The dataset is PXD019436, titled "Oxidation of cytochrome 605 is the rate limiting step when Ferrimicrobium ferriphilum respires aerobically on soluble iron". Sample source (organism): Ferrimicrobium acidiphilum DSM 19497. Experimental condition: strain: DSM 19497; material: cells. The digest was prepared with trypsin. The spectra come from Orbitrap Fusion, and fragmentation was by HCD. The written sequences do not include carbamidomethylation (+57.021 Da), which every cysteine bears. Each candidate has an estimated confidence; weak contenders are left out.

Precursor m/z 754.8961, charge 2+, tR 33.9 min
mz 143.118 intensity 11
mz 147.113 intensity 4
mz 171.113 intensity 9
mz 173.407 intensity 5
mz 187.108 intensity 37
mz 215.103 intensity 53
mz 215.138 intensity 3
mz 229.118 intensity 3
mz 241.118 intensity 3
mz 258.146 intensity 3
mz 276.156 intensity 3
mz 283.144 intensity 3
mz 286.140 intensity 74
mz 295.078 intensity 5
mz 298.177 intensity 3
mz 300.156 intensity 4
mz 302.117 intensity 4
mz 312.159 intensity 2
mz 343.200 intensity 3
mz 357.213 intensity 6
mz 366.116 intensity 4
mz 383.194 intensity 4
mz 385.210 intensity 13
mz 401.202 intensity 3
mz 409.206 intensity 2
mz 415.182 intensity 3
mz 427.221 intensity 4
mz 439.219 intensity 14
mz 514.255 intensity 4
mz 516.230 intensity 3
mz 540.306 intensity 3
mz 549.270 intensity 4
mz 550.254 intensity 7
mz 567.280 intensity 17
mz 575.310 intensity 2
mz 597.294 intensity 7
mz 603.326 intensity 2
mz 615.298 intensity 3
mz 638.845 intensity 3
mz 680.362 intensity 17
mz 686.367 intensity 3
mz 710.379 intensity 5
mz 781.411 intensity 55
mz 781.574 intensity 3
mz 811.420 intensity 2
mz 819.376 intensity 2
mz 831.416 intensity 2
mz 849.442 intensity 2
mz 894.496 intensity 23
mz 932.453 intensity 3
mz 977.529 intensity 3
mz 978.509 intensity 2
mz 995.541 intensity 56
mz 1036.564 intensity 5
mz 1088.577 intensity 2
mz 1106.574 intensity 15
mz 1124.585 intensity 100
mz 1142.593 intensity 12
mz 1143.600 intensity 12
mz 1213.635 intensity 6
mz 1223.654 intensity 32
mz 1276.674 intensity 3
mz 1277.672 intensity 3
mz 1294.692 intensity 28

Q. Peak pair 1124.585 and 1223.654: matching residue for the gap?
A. The gap comes to 99.069. The residue that fits is valine (V), residue mass 99.068.

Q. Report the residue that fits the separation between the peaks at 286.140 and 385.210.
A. The residue mass of valine (V) is 99.068, which matches the gap of 99.070.

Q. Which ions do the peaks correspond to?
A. y1 147.113; y2 276.156; y3 439.219; y4 567.280; y5 680.362; y6 781.411; y7 894.496; y8 995.541; y9 1124.585; y10 1223.654; y11 1294.692; b2 215.103; b3 286.140; b4 385.210; b5 514.255; b6 615.298; y4-H2O 549.270; y4-NH3 550.254; y8-H2O 977.529; y8-NH3 978.509; y9-H2O 1106.574; y10-H2O^2 603.326; y11-H2O 1276.674; y11-NH3 1277.672; y11-H2O^2 638.845; b6-H2O 597.294; b7-H2O 710.379; b8-H2O 811.420; a2 187.108; a3 258.146; a4 357.213; int. VA-CO 143.118; int. VA 171.113; int. TI 215.138; int. VE 229.118; int. AVE 300.156; int. TLQ 343.200; int. AVET 401.202

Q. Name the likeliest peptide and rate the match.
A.
1. DVAVETITLQYEK: confident

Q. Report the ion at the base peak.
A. m/z 1124.585 is identified as y9, representing the last 9 residues (ETITLQYEK), charge 1+.

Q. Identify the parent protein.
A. T4-like virus tail tube protein gp19 (FEAC_09130, A0A0D8FVS7), residues 143 to 155.